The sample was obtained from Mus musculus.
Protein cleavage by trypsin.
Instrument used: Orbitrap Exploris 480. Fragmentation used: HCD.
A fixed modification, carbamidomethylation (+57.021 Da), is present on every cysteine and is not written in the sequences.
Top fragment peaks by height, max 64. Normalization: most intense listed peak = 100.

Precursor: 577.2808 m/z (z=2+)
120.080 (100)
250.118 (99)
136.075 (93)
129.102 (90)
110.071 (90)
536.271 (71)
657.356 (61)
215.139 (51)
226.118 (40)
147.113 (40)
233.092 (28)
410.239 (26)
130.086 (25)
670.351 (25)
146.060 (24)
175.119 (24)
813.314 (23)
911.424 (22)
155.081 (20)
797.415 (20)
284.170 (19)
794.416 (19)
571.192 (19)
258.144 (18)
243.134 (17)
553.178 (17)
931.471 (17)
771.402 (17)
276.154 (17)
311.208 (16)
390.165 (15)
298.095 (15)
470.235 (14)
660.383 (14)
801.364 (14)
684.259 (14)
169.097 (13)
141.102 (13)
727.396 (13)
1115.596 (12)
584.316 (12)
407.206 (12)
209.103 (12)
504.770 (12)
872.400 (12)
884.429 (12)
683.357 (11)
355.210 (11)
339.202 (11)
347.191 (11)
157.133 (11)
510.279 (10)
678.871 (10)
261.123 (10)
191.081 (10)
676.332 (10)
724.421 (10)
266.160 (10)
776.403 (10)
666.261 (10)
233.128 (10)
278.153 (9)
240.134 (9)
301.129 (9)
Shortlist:
  LENGGFPYEK - 90%
Mods: none | Chemical formula: C53H76N12O17 | Matched intensity: 36% | Cleavages seen: 4 of 9 | Organism: Mus musculus | Observed mass: 1152.547 Da | Stretches of unproven order: L1-E2, N3-F6, P7-Y8
Marked peaks: F immonium (120.080); y1-H2O (129.102); y1-NH3 (130.086); Y immonium (136.075); y1 (147.113); a2 (215.139); b2 (243.134); y2-H2O (258.144); y2 (276.154); int PYE (390.165); y4 (536.271); y8 (911.424)